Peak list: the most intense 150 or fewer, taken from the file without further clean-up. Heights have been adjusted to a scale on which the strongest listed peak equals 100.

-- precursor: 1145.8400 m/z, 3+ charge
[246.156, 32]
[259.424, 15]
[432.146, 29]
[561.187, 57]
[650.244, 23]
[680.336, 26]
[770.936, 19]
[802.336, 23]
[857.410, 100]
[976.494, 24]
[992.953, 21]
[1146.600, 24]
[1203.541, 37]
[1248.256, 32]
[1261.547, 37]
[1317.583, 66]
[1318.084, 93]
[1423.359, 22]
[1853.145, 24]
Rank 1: (ac)-MEEEQLLDYEEEQEEIQDKQPEVGGGDAR
How sure: 0.90
Mods: acetylation on the N-terminus | Elemental formula: C142H219N37O60S | From protein: Spliceosome RNA helicase DDX39B homolog (hel-1, Q18212) | Protein positions: 1-29 | Taxon: Caenorhabditis elegans | Neutral mass: 3434.498 Da
Peak identities: 857.410 [y9] | 1318.084 [y23 2+ isotope] | 1317.583 [y23 2+] | 561.187 [b4] | 1203.541 [y21 2+] | 246.156 [y2] | 432.146 [b3] | 802.336 [b6] | 992.953 [y18 2+]

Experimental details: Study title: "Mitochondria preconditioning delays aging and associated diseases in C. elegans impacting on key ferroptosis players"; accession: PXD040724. The sample material stems from Caenorhabditis elegans. Conditions of this sample: material: whole worms; extract: tryptic digest of worm lysate. The digest was prepared with trypsin. MS used: Q Exactive.